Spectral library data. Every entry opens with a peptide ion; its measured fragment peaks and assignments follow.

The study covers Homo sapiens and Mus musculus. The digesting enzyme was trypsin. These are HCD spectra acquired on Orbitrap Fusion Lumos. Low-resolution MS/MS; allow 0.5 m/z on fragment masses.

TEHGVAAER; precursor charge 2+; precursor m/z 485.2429
110.11	13	immonium H
129.30	16	?
133.18	15	?
175.25	30	y(1)
185.15	10	?
276.17	14	?
304.35	57	y(2)
364.03	11	?
368.23	11	b(3)
370.38	100	y(7)²⁺
387.22	10	?
405.86	9	?
419.13	18	?
423.60	27	?
427.38	39	?
432.51	13	?
433.24	13	?
436.40	37	?
444.93	34	?
446.17	18	?
449.01	13	?
452.68	19	?
453.69	33	?
454.55	10	?
455.63	10	?
457.72	10	?
458.97	12	?
464.14	21	?
467.91	15	?
476.46	98	prec-H2O²⁺
479.52	9	?
545.38	12	y(5)
548.23	23	?
602.25	36	y(6)
603.26	12	y(6)+i
631.17	19	?
666.82	10	?
695.05	13	?
695.68	15	?
746.16	9	?
Estimated confidence: very high, 99%

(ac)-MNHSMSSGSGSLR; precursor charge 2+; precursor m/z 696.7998
110.13	28	immonium H
120.11	18	?
129.45	26	?
175.12	13	y(1)
204.32	7	?
252.28	6	?
262.23	9	?
276.24	8	?
294.32	6	?
389.32	8	?
390.30	7	?
397.28	15	a(3)
407.26	7	b(3)-H2O
408.44	6	?
425.54	21	?
478.34	8	?
484.10	6	a(4)
494.25	8	b(4)-H2O
502.32	7	y(5)-NH3
512.34	17	b(4)
524.30	8	?
544.10	10	?
553.53	26	y(11)²⁺ or b(11)²⁺
576.43	13	y(6)
584.17	6	?
591.35	14	?
593.05	7	?
601.49	13	?
610.60	30	y(12)²⁺
622.90	9	?
643.00	17	?
663.36	14	y(7)
674.52	6	?
678.38	8	?
679.49	29	?
684.32	6	?
688.20	100	prec-H2O²⁺
750.68	32	y(8)
881.46	7	y(9)
968.44	10	y(10)
Estimated confidence: high, 90%